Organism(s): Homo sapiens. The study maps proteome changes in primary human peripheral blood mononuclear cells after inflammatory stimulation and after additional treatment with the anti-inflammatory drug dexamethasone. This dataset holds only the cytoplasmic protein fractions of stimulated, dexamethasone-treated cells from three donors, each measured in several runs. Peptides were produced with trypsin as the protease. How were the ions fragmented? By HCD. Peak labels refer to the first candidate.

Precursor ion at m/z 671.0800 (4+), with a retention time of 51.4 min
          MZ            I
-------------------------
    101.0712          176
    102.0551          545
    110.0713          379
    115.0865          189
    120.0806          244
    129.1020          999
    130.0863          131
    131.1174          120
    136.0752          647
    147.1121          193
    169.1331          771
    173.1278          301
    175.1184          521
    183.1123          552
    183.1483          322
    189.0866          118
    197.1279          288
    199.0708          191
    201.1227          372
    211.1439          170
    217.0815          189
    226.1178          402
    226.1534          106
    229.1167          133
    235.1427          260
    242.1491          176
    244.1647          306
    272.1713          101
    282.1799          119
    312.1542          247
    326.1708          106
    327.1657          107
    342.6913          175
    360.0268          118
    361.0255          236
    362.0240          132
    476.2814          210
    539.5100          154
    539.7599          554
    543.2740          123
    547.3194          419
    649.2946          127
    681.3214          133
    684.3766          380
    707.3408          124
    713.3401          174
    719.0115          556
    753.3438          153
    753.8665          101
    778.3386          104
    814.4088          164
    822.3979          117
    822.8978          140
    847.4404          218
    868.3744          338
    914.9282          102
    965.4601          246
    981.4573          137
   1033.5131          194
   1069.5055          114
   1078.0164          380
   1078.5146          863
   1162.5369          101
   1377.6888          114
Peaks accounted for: [(1078.5146, "y18^2+"), (136.0752, "immonium Y"), (183.1123, "b2-18"), (102.0551, "immonium E"), (175.1184, "y1"), (547.3194, "y5"), (684.3766, "y6"), (110.0713, "immonium H"), (201.1227, "b2"), (173.1278, "a2"), (312.1542, "b3-18"), (965.4601, "y16^2+"), (847.4404, "y7"), (476.2814, "y4"), (1033.5131, "y8"), (342.6913, "y6^2+"), (822.8978, "y13^2+ M+1"), (822.3979, "y13^2+"), (1069.5055, "y18-18^2+"), (1377.6888, "y11"), (326.1708, "internal EPV"), (753.8665, "y12^2+")]
Sequences that fit:
1) LSEPVPQ(+0.98)TNAHESKEWYHASLTR (prob. 0.70)
2) LSEPVPQTNAHESKEWYHASLTR via the M+1 peak (prob. 0.25)